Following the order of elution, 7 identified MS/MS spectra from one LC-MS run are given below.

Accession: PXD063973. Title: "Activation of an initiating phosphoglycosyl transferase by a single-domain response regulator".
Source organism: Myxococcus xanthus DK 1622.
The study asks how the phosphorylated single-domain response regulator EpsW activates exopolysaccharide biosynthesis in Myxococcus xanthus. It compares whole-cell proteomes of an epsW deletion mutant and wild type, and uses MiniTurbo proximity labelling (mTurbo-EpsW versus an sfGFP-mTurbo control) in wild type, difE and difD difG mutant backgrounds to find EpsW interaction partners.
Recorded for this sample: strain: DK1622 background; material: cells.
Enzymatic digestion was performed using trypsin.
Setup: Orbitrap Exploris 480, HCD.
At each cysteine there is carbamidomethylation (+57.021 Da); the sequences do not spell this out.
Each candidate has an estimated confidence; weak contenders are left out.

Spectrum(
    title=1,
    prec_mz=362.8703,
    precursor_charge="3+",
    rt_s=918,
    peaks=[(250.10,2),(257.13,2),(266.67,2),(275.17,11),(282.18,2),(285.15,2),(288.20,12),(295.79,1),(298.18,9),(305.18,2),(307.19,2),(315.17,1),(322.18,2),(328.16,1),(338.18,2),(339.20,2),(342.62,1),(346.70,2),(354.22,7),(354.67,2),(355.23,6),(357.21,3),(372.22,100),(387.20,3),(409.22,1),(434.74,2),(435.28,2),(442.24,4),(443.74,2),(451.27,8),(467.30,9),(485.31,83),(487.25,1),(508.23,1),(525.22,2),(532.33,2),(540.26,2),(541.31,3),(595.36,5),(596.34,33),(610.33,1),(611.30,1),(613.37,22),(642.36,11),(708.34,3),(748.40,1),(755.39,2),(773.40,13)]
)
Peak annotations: 305.18 = y3, 442.24 = y4, 541.31 = y5, 642.36 = y6, 773.40 = y7, 387.20 = y7 2+, 443.74 = y8 2+, 755.39 = y7-H2O, 434.74 = y8-H2O 2+
Rank 1: VTLMTVHASK
Match confidence: 0.90
Likely interfering peptide: LQIPAGK (2+, m/z 363.73): 275.17 = y3, 372.22 = y4, 485.31 = y5, 613.37 = y6

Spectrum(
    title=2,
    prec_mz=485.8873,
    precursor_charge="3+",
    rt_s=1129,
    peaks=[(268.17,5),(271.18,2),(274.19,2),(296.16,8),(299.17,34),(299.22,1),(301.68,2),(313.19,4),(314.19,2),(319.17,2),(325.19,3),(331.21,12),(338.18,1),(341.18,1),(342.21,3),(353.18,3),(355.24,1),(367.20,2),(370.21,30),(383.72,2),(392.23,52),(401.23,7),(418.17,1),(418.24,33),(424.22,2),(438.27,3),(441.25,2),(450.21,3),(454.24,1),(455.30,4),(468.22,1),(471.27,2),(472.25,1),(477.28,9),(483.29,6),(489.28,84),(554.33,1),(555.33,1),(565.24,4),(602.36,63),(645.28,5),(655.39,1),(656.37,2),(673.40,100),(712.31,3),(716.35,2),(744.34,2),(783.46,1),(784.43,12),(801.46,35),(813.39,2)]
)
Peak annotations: 319.17 = y3, 450.21 = y4, 565.24 = y5, 712.31 = y6, 645.28 = b6, 744.34 = b7, 716.35 = a7
Rank 1: RMEGGNVFDMGSR
Match confidence: 0.90
Likely interfering peptide: GLQAIASGVR (2+, m/z 486.28): 274.19 = y2, 299.17 = b3, 331.21 = y3, 370.21 = b4, 418.24 = y4, 483.29 = b5, 489.28 = y5, 554.33 = b6, 602.36 = y6, 673.40 = y7, 801.46 = y8

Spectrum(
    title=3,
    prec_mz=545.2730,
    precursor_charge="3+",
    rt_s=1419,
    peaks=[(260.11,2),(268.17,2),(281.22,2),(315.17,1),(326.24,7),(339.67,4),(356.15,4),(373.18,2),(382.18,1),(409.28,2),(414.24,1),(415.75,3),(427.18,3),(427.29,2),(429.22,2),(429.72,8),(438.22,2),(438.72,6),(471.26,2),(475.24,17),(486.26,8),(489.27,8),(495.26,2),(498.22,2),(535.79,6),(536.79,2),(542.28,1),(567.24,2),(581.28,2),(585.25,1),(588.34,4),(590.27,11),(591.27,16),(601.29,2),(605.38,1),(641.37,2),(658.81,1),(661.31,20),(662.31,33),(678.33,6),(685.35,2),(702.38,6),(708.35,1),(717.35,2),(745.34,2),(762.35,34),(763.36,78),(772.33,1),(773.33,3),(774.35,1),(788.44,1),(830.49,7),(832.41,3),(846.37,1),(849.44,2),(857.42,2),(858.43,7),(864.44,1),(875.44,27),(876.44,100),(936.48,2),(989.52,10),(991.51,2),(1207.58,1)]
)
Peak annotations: 489.27 = y5, 588.34 = y6, 702.38 = y7, 849.44 = y8, 936.48 = y9, 717.35 = y14 2+, 414.24 = y4-H2O, 685.35 = y7-NH3, 832.41 = y8-NH3, 708.35 = y14-H2O 2+
Rank 1: VTPEEAASFNVGDAVK
Match confidence: 0.90
Likely interfering peptide: VLLTADGGWR (2+, m/z 544.30): 326.24 = b3, 427.29 = b4, 475.24 = y4, 590.27 = y5, 661.31 = y6, 762.35 = y7, 875.44 = y8

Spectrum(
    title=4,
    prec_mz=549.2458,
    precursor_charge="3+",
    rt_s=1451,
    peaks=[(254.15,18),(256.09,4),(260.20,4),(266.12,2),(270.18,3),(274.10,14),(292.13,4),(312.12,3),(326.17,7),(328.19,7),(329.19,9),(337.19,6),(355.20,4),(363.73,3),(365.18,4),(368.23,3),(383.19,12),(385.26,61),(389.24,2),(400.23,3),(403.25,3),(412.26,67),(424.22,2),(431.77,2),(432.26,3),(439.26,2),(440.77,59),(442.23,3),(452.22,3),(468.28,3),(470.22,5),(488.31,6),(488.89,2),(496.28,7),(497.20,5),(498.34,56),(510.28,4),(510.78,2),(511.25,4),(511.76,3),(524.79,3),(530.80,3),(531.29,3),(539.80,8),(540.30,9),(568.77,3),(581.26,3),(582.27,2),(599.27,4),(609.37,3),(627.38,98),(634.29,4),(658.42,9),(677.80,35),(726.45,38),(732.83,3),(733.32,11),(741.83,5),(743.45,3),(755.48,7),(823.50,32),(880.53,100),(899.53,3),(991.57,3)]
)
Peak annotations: 511.25 = y8 2+, 568.77 = y9 2+, 634.29 = y10 2+, 677.80 = y11 2+, 741.83 = y12 2+, 292.13 = b2, 732.83 = y12-H2O 2+, 733.32 = y12-NH3 2+
Rank 1: YQSMDEVMEAMRR
Match confidence: 0.90
Likely interfering peptide: SEGPVELPLR (2+, m/z 548.80): 274.10 = b3, 385.26 = y3, 470.22 = b5, 498.34 = y4, 599.27 = b6, 627.38 = y5, 726.45 = y6, 823.50 = y7, 880.53 = y8

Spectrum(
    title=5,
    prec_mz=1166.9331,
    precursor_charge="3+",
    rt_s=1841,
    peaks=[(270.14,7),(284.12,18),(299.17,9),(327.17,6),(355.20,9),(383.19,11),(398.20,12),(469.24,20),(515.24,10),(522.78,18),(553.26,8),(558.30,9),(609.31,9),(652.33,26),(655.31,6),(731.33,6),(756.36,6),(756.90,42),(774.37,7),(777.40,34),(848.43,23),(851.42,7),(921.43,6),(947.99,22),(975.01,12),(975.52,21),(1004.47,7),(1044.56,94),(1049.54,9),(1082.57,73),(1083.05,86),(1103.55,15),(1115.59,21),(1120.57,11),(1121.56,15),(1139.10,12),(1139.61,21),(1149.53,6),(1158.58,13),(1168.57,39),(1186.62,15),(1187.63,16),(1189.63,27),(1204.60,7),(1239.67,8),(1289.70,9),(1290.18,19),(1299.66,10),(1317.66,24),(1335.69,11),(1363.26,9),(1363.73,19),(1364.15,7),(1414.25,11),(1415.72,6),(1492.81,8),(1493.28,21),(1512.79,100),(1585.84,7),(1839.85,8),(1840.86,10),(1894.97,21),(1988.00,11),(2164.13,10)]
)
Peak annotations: 609.31 = y5, 777.40 = y7, 848.43 = y8, 1044.56 = y10, 522.78 = y10 2+, 1115.59 = y11, 558.30 = y11 2+, 1186.62 = y12, 1415.72 = y14, 1512.79 = y15, 756.90 = y15 2+, 1894.97 = y19, 947.99 = y19 2+, 2164.13 = y22, 1082.57 = y22 2+, 1139.10 = y23 2+, 1189.63 = y24 2+, 1289.70 = y26 2+, 515.24 = b5, 774.37 = b8, 921.43 = b9, 1121.56 = b11, 1335.69 = b13, 975.01 = y20-NH3 2+, 655.31 = b7-H2O, 756.36 = b8-H2O, 1004.47 = b10-H2O, 1103.55 = b11-H2O, 1204.60 = b12-H2O, 1317.66 = b13-H2O, 270.14 = internal PTA, 284.12 = internal APD, 299.17 = internal LGQ, 327.17 = internal PTQ, 383.19 = internal PDAV, 398.20 = internal PTQA, 469.24 = internal PTQAA, 553.26 = internal PTAPDA, 975.52 = y20-NH3 2+ iso1, 1139.61 = y23 2+ iso1, 1187.63 = y12 iso1
Rank 1: SELGQGTTFTVTLPTAPDAVPTQAAPVAPAPHAER
Match confidence: 0.90

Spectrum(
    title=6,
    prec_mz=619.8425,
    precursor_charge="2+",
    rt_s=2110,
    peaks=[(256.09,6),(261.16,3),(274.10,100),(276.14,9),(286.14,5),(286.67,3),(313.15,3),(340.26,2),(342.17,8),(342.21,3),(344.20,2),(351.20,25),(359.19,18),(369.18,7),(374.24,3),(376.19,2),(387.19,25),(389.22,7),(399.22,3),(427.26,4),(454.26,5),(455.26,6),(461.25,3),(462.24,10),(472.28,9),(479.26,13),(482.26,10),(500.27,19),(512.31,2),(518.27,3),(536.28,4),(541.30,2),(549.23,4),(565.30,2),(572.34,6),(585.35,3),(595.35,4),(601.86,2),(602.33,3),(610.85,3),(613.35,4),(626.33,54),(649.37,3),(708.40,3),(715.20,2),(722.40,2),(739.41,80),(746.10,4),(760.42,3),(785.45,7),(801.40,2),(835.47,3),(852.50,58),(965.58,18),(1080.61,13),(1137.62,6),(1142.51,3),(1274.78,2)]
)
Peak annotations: 351.20 = y3, 479.26 = y4, 626.33 = y5, 739.41 = y6, 852.50 = y7, 965.58 = y8, 1080.61 = y9, 1137.62 = y10, 274.10 = b3, 387.19 = b4, 500.27 = b5, 613.35 = b6, 760.42 = b7, 461.25 = y4-H2O, 462.24 = y4-NH3, 835.47 = y7-NH3, 256.09 = b3-H2O, 369.18 = b4-H2O, 482.26 = b5-H2O, 595.35 = b6-H2O, 359.19 = a4, 472.28 = a5, 261.16 = internal LF, 276.14 = internal FQ, 286.14 = internal GDL, 340.26 = internal LLL, 374.24 = internal LLF, 389.22 = internal LFQ, 399.22 = internal GDLL, 536.28 = internal LFQF
Rank 1: TGDLLLFQFGK
Match confidence: 0.99

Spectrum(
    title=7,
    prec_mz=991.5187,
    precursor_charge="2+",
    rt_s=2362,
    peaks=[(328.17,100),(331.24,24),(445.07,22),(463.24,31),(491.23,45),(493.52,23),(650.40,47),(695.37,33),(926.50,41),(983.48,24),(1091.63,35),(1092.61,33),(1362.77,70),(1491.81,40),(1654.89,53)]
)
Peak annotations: 331.24 = y3, 650.40 = y6, 1091.63 = y10, 1362.77 = y13, 1491.81 = y14, 1654.89 = y15, 328.17 = b3, 491.23 = b4, 463.24 = a4
Rank 1: MPVYEGTLDNIVGYVIAK
Match confidence: 0.90